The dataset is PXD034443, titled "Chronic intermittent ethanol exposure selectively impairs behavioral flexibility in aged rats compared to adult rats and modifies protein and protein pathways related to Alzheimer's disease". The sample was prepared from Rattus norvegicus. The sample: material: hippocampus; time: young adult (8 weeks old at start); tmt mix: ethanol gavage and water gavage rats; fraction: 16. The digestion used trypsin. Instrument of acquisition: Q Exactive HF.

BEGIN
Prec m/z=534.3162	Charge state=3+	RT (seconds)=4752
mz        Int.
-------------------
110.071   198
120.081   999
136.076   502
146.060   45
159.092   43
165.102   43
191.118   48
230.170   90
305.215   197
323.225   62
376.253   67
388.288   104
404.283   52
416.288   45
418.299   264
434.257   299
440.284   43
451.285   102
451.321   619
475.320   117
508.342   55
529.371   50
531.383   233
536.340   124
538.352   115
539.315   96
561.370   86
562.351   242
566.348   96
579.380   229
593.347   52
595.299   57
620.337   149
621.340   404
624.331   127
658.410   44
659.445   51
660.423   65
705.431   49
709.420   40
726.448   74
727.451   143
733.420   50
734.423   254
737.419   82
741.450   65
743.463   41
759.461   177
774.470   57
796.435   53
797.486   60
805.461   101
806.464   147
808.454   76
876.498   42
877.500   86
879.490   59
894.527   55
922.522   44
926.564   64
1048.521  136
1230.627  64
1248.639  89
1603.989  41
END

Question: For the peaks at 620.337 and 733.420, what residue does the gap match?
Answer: The interval measures 113.083 and matches leucine or isoleucine (L/I), residue mass 113.084.

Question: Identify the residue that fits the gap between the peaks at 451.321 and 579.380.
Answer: The spacing of 128.059 matches glutamine (Q), whose residue mass is 128.059.

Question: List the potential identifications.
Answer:
#1 [TMTpro]-EWIAAFQK[TMTpro], 99%

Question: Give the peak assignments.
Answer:
120.081	immonium F
159.092	immonium W
305.215	tag ion
434.257	b1+
451.321	y1+
561.370	y2-H2O+
562.351	y2-NH3+
579.380	y2+
620.337	b2+
705.431	a3+
709.420	y3-NH3+
726.448	y3+
733.420	b3+
797.486	y4+

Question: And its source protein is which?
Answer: ArfGAP with dual PH domains 1 (Adap1, A0A8I5ZRW6), residues 396 to 403 (other genes whose proteins hold it: 2).

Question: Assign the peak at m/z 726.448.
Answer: The ion y3+ accounts for m/z 726.448: the last 3 residues (FQK), charge 1+.